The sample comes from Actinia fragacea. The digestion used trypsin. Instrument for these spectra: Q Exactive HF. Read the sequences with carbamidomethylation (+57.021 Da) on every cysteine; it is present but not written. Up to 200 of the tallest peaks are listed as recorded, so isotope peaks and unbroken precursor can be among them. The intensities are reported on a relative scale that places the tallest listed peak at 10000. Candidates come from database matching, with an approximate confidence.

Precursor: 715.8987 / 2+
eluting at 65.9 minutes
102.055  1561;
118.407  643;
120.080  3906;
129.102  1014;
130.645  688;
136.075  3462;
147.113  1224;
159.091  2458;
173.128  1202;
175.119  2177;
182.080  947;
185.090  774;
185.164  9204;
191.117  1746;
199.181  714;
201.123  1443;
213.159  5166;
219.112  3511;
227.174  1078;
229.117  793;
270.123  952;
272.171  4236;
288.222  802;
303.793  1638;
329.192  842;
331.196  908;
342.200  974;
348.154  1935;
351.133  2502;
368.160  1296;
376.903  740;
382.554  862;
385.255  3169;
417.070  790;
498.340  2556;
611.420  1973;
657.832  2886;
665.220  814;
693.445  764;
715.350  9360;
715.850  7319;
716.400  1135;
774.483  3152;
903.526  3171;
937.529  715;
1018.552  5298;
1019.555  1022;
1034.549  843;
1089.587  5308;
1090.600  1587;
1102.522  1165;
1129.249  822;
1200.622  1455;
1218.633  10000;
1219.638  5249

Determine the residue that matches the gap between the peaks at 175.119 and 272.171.
The gap is 97.052, which matches proline (P), residue mass 97.053.

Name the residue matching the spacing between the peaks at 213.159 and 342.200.
Here the gap is 129.041, a match for glutamate (E) with its residue mass of 129.043.

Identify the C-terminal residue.
R, arginine.

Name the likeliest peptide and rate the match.
IVEADEYLLLPR
Confidence: 99%

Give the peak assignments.
y1 at 175.119 | y2 at 272.171 | y3 at 385.255 | y4 at 498.340 | y5 at 611.420 | y6 at 774.483 | y7 at 903.526 | y8 at 1018.552 | y9 at 1089.587 | y10 at 1218.633 | b2 at 213.159 | b3 at 342.200 | y10-H2O at 1200.622 | a2 at 185.164 | internal LL-CO at 199.181 | internal VE-CO at 201.123 | internal LL at 227.174 | internal VE at 229.117 | imm(E) at 102.055 | imm(Y) at 136.075 | y8 isotope at 1019.555 | y9 isotope at 1090.600 | y10 isotope at 1219.638